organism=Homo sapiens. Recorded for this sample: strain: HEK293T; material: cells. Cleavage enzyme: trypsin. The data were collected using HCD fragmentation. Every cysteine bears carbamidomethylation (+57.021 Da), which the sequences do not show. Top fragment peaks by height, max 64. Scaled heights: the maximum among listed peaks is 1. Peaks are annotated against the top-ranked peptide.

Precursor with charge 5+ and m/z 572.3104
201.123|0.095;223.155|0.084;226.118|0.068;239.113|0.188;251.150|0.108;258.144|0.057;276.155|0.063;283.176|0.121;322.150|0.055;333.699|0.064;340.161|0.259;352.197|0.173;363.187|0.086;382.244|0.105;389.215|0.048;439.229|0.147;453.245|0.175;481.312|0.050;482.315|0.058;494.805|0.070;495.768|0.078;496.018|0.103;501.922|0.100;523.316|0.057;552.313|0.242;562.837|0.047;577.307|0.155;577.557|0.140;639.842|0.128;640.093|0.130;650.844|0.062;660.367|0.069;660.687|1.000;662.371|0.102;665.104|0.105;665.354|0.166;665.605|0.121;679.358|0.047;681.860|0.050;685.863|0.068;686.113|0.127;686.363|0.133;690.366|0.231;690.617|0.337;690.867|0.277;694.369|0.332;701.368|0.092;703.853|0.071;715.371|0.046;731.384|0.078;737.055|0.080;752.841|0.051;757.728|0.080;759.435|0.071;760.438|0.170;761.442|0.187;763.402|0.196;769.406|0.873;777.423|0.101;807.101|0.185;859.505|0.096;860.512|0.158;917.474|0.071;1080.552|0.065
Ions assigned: 276.155 is y2+; 363.187 is y3+; 650.844 is y12++; 701.368 is y13++; 660.687 is y18+++; 694.369 is y19+++; 737.055 is y20+++; 769.406 is y21+++; 807.101 is y22+++; 201.123 is b2+; 439.229 is b4+; 552.313 is b5+; 777.423 is b7+; 389.215 is b7++; 258.144 is y2-H2O+; 322.150 is int. TTH-H2O; 340.161 is int. TTH; 352.197 is int. THI; 453.245 is int. TTHI
What it could be: {"VTTHIPQTPVRPETPNRTPSATLSEK": "90%"}
Molecular formula: C123H205N37O41; Calculated mass: 2856.5094 Da; Precursor mass error: +2.2 ppm; Share of listed intensity explained: 45%; Cleavages seen: 10 of 25; Source protein: Transcription initiation factor TFIID subunit 3 (TAF3, Q5VWG9); Location: 326-351; Precursor neutral mass: 2856.516 Da; Stretches of unproven order: V1-T2, T3-H4, P9-E13, P15-L23, E25-K26